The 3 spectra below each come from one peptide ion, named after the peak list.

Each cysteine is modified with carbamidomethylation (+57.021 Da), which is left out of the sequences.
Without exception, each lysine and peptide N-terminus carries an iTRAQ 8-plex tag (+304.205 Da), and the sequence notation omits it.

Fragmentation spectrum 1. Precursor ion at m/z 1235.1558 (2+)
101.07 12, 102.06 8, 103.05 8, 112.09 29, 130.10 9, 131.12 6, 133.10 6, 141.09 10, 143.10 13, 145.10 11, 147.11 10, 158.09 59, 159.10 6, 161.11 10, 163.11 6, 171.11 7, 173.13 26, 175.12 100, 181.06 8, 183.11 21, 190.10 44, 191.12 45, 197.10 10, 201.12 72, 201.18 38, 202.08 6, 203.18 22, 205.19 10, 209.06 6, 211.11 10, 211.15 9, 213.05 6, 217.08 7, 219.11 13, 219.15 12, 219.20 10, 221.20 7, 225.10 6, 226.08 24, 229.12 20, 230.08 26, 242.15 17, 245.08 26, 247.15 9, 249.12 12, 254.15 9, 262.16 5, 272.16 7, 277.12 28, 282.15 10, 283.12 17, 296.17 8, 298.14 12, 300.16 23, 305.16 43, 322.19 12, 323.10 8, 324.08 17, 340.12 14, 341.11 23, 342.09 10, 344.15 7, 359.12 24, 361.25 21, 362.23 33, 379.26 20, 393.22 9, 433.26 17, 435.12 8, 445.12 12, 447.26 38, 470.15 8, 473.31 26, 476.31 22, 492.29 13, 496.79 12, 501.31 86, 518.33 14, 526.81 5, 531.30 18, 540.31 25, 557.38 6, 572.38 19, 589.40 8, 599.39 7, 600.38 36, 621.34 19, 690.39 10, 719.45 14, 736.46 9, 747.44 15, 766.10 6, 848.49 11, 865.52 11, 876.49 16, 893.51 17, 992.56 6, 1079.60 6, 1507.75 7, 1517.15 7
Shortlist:
* GRVFEVSLADLQNDEVAFR: almost certain, 99%
Residues whose order the peaks leave open: V3-E5, V6-S7, L8-D14
Labelled peaks:
175.12  y_1
322.19  y_2
393.22  y_3
492.29  y_4
621.34  y_5
362.23  b_1
518.33  b_2
893.51  b_5
1079.60  b_7
158.09  y_1-NH3
305.16  y_2-NH3
501.31  b_2-NH3
599.39  b_3-H2O
600.38  b_3-NH3
747.44  b_4-NH3
876.49  b_5-NH3
589.40  a_3
865.52  a_5
254.15  int(SLA-H2O)
272.16  int(SLA)
300.16  int(LAD)
341.11  int(NDE-H2O)
344.15  int(DEV)
359.12  int(NDE)
101.07  imm Q
102.06  imm E
112.09  imm R-NH3

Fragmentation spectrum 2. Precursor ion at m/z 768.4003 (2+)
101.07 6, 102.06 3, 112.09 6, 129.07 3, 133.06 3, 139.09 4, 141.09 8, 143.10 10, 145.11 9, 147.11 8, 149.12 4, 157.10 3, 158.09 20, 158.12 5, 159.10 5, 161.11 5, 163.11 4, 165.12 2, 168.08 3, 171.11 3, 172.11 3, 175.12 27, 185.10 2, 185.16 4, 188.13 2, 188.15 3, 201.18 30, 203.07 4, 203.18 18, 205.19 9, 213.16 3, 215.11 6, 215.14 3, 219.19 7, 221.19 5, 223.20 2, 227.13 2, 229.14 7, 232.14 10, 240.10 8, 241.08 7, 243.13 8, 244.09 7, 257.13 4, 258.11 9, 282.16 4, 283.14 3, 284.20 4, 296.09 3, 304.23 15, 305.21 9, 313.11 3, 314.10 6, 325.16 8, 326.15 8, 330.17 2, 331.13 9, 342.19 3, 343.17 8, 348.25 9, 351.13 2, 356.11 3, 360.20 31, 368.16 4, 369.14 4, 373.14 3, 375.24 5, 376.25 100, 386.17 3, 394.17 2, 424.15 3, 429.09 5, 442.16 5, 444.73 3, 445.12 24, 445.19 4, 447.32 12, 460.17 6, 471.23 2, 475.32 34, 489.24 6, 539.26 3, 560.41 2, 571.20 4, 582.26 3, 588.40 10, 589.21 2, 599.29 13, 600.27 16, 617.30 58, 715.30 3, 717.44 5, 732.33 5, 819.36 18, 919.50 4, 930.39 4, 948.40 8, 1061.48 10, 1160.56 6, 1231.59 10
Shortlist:
* AVIESDQEQGR: almost certain, 99%
Source protein: Secernin-1 (Scrn1, Q6AY84)
Protein positions: 356-366
Residues whose order the peaks leave open: none
Labelled peaks:
175.12  y_1
232.14  y_2
360.20  y_3
489.24  y_4
617.30  y_5
732.33  y_6
819.36  y_7
948.40  y_8
1061.48  y_9
1160.56  y_10
376.25  b_1
475.32  b_2
588.40  b_3
717.44  b_4
919.50  b_6
158.09  y_1-NH3
215.11  y_2-NH3
342.19  y_3-H2O
343.17  y_3-NH3
471.23  y_4-H2O
599.29  y_5-H2O
600.27  y_5-NH3
715.30  y_6-NH3
930.39  y_8-H2O
348.25  a_1
447.32  a_2
560.41  a_3
185.16  int(VI-CO)
203.07  int(SD)
213.16  int(VI)
215.14  int(IE-CO)
240.10  int(QE-H2O)
243.13  int(IE)
244.09  int(DQ)
258.11  int(QE)
313.11  int(SDQ-H2O)
330.17  int(IES)
331.13  int(SDQ)
368.16  int(QEQ-H2O)
373.14  int(DQE)
386.17  int(QEQ)
445.19  int(IESD)
460.17  int(ESDQ)
101.07  imm Q
102.06  imm E
112.09  imm R-NH3
305.21  whole tag

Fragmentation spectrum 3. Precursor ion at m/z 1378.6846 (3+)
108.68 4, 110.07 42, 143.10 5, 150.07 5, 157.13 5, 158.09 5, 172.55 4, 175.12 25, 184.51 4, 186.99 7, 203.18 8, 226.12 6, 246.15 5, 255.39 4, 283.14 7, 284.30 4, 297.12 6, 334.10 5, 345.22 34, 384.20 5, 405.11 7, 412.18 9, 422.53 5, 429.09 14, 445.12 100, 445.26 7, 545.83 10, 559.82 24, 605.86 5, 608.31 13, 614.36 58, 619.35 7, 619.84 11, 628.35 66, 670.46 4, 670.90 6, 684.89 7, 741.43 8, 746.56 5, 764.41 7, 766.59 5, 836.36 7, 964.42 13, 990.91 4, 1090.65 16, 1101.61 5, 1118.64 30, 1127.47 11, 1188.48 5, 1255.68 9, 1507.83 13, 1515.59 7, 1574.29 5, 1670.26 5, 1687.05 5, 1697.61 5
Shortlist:
* STDRILGAHILGPGAGEM[+15.9949]VNEAALALEYGASCEDVAR: highly likely, 90%
Source protein: Dihydrolipoyl dehydrogenase, mitochondrial (Dld, Q6P6R2)
Protein positions: 446-482
Residues whose order the peaks leave open: S1-D3, I5-A8, G12-E27, G29-A30, S31-D34
Labelled peaks:
175.12  y_1
246.15  y_2
345.22  y_3
836.36  y_7
964.42  y_9
1127.47  y_10
608.31  b_3
764.41  b_4
1118.64  b_8
559.82  b_8²⁺
1255.68  b_9
628.35  b_9²⁺
684.89  b_10²⁺
741.43  b_11²⁺
158.09  y_1-NH3
1101.61  b_8-NH3
619.35  b_9-H2O²⁺
619.84  b_9-NH3²⁺
1090.65  a_8
226.12  int(PGA)
283.14  int(GPGA)
334.10  int(GEM[+15.9949])
405.11  int(CED)
412.18  int(PGAGE)
110.07  imm H

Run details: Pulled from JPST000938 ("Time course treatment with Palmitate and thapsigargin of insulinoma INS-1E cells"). Species of origin: Rattus rattus. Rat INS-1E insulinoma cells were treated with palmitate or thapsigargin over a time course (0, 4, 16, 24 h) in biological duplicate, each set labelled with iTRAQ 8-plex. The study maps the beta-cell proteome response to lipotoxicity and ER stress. Enzymatic digestion was performed using trypsin. Instrument and fragmentation method: LTQ Orbitrap Velos, HCD.